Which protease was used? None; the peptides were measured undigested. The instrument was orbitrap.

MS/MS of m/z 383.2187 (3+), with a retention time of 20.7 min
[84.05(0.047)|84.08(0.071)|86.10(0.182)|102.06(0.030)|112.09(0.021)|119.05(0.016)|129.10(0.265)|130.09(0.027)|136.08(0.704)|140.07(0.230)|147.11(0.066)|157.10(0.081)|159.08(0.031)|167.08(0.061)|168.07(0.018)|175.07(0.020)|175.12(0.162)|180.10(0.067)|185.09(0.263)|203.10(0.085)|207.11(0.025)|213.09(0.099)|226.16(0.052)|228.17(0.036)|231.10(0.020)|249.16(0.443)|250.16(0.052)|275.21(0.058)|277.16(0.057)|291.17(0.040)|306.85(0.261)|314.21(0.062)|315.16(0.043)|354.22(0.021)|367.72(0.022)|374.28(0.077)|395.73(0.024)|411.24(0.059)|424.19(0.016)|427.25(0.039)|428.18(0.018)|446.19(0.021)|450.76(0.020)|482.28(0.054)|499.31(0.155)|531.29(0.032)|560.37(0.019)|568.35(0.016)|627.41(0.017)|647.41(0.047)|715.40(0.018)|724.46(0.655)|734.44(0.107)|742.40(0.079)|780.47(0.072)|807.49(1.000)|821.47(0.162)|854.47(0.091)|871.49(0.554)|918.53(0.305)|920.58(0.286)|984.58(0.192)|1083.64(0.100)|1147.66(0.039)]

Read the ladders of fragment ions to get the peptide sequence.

The neutral mass of the precursor (m/z 383.2187, 3+) is 1146.634 Da.

y series, C-terminal end first, starting from the mass of water plus a proton (19.018):
y1 175.12: +156.10 = R
y? 499.31: +324.19 = a gap, left open
y? 627.41: +128.10 = K
y? 724.46: +97.05 = P
y? 871.49: +147.03 = M(+15.99)
y? 984.58: +113.09 = L/I
Difference between MH+ and the last y ion: 163.06 = Y

We read the b series from the N-terminus, starting from a proton (1.007):
b2 277.16: +276.15 = a gap that could be L/I + Y
b3 424.19: +147.03 = M(+15.99)

What the steps support is YLM[+15.9949]PK(324.19 Da)R; they leave the rest open. L = Leu or Ile.

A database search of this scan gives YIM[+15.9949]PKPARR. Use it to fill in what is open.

PAR accounts for the 324.19 gap (calc. 324.191).
The peptide's calculated mass is 1146.633 Da.

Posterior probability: 99%
Explained peaks: 175.12 y1, 499.31 y4, 250.16 y4++, 627.41 y5, 314.21 y5++, 724.46 y6, 871.49 y7, 291.17 y7+++, 984.58 y8, 277.16 b2, 424.19 b3, 482.28 y4-NH3, 354.22 y6-NH3++, 807.49 y7-CH4SO, 854.47 y7-NH3, 920.58 y8-CH4SO, 249.16 a2, 226.16 internal PK, 84.08 imm K-NH3, 86.10 imm L/I, 112.09 imm R-NH3, 136.08 imm Y
Further peaks fit a co-eluting peptide: ETPSSSSVVKK/3 at m/z 383.54, with 147.11 y1, 231.10 b2, 275.21 y2, 374.28 y3, 647.41 y6, 734.44 y7, 821.47 y8, 918.53 y9